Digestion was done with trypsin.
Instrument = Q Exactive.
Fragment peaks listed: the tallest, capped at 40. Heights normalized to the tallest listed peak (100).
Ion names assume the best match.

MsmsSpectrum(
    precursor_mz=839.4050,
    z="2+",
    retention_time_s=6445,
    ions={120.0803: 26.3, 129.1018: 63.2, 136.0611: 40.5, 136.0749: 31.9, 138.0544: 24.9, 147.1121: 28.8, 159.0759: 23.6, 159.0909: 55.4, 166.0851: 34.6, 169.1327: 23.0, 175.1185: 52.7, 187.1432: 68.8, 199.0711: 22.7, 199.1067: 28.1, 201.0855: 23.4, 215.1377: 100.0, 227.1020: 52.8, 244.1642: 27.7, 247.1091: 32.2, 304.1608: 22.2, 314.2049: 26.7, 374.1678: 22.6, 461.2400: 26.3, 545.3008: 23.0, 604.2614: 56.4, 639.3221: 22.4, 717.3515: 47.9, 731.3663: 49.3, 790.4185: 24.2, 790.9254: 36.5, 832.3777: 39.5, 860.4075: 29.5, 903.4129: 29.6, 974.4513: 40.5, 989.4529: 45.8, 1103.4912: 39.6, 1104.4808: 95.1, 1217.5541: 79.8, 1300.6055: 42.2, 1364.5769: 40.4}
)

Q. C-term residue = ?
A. Arginine, symbol R.

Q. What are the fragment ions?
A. 175.1185 (y1); 187.1432 (a2); 215.1377 (b2); 247.1091 (int VM(+15.99)); 304.1608 (y2); 314.2049 (b3); 461.2400 (b4); 545.3008 (y4); 731.3663 (y6); 860.4075 (y7); 989.4529 (y8); 1104.4808 (y9); 1217.5541 (y10); 1364.5769 (y11)

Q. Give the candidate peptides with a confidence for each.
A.
  TLVM(+15.99)LDEQ(+0.98)GEQLER | firm

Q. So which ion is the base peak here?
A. m/z 215.1377 is b2: the first 2 residues (TL), charge 1+.

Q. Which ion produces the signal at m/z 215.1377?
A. m/z 215.1377: b2, the first 2 residues (TL), charge 1+.

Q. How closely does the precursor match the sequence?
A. Against the calculated m/z of 839.4036, the error is +1.6 ppm.